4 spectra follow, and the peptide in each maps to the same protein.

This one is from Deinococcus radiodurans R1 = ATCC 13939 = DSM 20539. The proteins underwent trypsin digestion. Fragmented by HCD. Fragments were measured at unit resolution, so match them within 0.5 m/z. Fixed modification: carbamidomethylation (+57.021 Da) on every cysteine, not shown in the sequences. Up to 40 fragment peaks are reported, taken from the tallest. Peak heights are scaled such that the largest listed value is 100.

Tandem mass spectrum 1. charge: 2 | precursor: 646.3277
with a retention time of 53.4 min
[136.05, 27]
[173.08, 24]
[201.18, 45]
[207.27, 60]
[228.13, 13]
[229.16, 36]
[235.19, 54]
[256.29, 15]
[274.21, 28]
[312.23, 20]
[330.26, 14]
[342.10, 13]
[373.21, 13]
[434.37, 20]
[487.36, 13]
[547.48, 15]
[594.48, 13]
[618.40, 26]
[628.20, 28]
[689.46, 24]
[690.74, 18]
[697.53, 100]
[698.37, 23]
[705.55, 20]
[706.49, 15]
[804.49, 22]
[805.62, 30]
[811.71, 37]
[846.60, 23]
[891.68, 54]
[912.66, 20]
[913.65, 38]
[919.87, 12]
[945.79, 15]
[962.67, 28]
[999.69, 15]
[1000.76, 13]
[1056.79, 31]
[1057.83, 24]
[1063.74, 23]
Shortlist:
  DLTASDAALSTAR: confident
Ions assigned:
a2 201.18
b2 229.16
b3-H2O 312.23
b3 330.26
a4 373.21
y4 434.37
y5 547.48
y6 618.40
y7 689.46
y8 804.49
y9 891.68
y10 962.67
y11 1063.74

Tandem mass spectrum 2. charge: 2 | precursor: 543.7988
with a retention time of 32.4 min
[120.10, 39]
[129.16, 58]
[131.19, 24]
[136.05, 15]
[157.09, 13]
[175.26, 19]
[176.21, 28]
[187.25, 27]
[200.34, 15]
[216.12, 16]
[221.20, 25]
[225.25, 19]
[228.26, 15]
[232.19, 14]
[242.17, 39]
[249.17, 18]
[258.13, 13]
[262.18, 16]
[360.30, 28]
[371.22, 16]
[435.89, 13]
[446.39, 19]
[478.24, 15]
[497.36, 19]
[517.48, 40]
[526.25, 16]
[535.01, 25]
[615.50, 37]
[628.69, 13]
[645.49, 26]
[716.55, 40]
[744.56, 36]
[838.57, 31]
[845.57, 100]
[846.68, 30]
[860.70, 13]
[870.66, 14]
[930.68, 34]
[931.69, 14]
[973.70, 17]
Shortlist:
  IQEAQAALSR: confident
Ions assigned:
y1 175.26
b2-NH3 225.25
b2 242.17
y2 262.18
b3 371.22
y4 446.39
y5 517.48
precursor-H2O^2+ 535.01
y6 645.49
y7 716.55
y8 845.57
y8 isotope 846.68
y9 973.70

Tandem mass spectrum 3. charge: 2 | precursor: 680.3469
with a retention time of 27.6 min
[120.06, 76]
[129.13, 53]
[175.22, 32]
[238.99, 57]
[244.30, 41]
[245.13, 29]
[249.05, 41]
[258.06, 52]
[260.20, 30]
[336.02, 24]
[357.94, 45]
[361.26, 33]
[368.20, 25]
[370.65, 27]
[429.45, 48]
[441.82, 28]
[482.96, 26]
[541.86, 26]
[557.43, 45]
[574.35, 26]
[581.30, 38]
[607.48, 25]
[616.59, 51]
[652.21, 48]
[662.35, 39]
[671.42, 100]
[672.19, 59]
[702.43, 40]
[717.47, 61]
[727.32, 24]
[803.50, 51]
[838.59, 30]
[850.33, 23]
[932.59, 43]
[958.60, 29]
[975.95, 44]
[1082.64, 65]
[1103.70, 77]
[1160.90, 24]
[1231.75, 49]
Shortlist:
  KADIETQAAEAGR: confident
Ions assigned:
y1 175.22
b8^2+ 429.45
b5 557.43
y6 574.35
y12-H2O^2+ 607.48
y12^2+ 616.59
precursor-H2O^2+ 671.42
y7 702.43
y8 803.50
y9 932.59
y12 1231.75

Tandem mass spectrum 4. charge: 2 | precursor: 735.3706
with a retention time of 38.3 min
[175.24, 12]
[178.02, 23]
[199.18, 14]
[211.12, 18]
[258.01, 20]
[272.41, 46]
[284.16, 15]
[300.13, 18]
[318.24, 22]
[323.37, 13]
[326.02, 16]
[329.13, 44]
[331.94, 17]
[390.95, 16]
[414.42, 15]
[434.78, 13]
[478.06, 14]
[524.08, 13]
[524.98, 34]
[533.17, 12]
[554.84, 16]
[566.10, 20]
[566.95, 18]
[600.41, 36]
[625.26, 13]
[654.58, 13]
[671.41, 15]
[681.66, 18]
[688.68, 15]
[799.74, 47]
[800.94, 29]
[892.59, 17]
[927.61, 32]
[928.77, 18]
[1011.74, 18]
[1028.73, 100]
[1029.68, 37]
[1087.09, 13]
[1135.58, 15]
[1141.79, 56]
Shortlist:
  ADAALTQAQAQEPR: confident
Ions assigned:
y1 175.24
y2 272.41
b4 329.13
a5 414.42
y5 600.41
b7-NH3 654.58
b7 671.41
y7 799.74
y8 927.61
y8 isotope 928.77
y9 1028.73
y9 isotope 1029.68
y10 1141.79

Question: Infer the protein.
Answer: Nuclease SbcCD subunit C (sbcC, Q9RT44).

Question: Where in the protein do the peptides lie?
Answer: ADAALTQAQAQEPR (320-333), IQEAQAALSR (592-601), DLTASDAALSTAR (701-713), KADIETQAAEAGR (733-745).

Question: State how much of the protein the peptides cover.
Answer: 50 of its 909 residues (6%).